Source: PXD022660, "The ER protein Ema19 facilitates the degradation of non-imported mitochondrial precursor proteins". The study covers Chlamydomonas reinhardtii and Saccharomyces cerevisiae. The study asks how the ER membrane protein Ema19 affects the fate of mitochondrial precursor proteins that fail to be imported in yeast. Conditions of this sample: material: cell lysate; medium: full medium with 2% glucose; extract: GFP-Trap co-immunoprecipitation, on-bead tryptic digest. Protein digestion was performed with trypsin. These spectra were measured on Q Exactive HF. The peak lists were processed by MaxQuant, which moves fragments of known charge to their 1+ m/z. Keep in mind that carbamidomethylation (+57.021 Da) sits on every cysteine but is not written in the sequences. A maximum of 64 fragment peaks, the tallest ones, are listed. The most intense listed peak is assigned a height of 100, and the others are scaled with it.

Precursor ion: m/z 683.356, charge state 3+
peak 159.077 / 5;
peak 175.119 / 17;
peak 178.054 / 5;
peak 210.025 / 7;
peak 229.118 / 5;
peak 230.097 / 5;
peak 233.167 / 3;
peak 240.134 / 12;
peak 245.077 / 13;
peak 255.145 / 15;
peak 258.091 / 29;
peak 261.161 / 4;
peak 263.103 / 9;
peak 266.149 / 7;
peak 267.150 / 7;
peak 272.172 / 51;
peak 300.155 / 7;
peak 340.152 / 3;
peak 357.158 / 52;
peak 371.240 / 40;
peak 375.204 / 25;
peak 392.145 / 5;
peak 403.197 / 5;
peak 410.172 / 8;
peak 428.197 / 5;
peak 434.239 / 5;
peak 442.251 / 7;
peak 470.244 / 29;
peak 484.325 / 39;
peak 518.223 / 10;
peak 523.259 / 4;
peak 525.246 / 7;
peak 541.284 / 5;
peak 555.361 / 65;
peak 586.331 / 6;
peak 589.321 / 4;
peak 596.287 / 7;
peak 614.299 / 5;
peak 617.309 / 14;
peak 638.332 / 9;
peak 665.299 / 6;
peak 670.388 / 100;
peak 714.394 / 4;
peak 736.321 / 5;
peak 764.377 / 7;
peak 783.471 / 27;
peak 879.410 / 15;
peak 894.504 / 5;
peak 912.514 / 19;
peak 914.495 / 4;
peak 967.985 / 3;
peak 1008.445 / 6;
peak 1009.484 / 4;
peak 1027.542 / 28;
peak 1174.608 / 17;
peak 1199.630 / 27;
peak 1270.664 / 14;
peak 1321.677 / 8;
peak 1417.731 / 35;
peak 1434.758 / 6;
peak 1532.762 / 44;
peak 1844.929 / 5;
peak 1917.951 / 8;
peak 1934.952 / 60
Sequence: ASVPCVIFFDELDALVPR
Confidence: near certain
PTMs: only the fixed ones; Theoretical neutral mass: 2047.0448 Da; Explained intensity: 68%; Cleavages seen: 13 of 17; Protein match: Ribosome biogenesis ATPase RIX7 (RIX7, Q07844); Position in protein: 624-641; Precursor neutral mass: 2047.046 Da
What each peak is:
159.077: b2
175.119: y1
229.118: int(LD)
230.097: int(PC-CO)
240.134: b3-H2O
245.077: int(DE)
255.145: y2-NH3
258.091: int(PC)
261.161: int(IF)
263.103: int(FD)
272.172: y2
300.155: int(LDA)
357.158: int(VPC)
371.240: y3
392.145: int(FDE)
410.172: int(FFD)
470.244: int(PCVI)
484.325: y4
555.361: y5
596.287: b6-H2O
614.299: b6
617.309: int(PCVIF)
670.388: y6
764.377: int(PCVIFF)
783.471: y7
894.504: y8-H2O
912.514: y8
1027.542: y9
1174.608: y10
1321.677: y11
1417.731: y12-NH3
1434.758: y12